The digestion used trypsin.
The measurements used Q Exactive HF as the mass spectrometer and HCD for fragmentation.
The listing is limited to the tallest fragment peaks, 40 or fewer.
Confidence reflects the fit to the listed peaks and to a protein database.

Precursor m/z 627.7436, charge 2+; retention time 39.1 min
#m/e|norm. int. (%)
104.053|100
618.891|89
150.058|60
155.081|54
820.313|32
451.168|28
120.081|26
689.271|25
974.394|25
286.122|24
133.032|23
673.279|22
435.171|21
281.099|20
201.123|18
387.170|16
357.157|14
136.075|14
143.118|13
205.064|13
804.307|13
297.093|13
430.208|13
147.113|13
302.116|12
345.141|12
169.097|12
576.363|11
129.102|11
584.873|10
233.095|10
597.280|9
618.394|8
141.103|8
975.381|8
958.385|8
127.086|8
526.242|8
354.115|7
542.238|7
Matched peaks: 150.058 [y1], 281.099 [y2], 435.171 [y4], 169.097 [b2], 357.157 [b4], 542.238 [b7], 689.271 [b8], 820.313 [b9], 974.394 [b11], 141.103 [a2], 286.122 [PMG internal], 104.053 [imm(M)]
Putative peptide: APMGAGGM(+15.99)MPGMM [tentative]; else APMGAGGMMPGM(+15.99)M [speculative]; else APMGAGGMM(+15.99)PGMM [speculative]